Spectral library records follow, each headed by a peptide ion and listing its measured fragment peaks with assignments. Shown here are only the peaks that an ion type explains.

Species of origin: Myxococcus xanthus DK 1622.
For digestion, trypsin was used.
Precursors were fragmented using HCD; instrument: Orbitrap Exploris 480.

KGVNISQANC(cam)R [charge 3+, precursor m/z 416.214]
735.318 [0.19] <y6>
727.408 [0.09] <b7>
718.294 [0.13] <y6-NH3>
717.316 [0.07] <y6-H2O>
648.292 [0.72] <y5>
631.263 [0.39] <y5-NH3>
599.351 [0.14] <b6>
581.337 [0.18] <b6-H2O>
520.230 [1.00] <y4>
512.320 [0.52] <b5>
495.292 [0.16] <b5-NH3>
449.192 [0.52] <y3>
432.166 [0.11] <y3-NH3>
410.216 [0.21] <parent-H2O^3>
399.237 [0.39] <b4>
382.210 [0.54] <b4-NH3>
335.147 [0.06] <y2>
316.138 [0.06] <y5-NH3^2>
291.175 [0.12] <b6-H2O^2>
285.193 [0.07] <b3>
Confidence: 99%

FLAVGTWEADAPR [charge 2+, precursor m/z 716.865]
1285.660 [0.02] <y12>
1172.570 [0.48] <y11>
1154.559 [0.05] <y11-H2O>
1101.532 [0.35] <y10>
1083.526 [0.04] <y10-H2O>
1002.464 [1.00] <y9>
984.452 [0.10] <y9-H2O>
945.442 [0.21] <y8>
844.394 [0.25] <y7>
707.863 [0.03] <parent-H2O^2>
658.316 [0.18] <y6>
586.789 [0.02] <y11^2>
577.783 [0.05] <y11-H2O^2>
551.274 [0.02] <y10^2>
542.263 [0.04] <y10-H2O^2>
529.273 [0.13] <y5>
492.729 [0.04] <y9-H2O^2>
458.237 [0.05] <y4>
422.702 [0.02] <y7^2>
343.209 [0.21] <y3>
332.197 [0.57] <b3>
329.184 [0.02] <int(AVGT)>
284.198 [0.02] <int(LAV)>
284.124 [0.03] <int(DAP)>
272.172 [0.07] <y2>
261.160 [0.61] <b2>
255.145 [0.02] <y2-NH3>
Confidence: 99%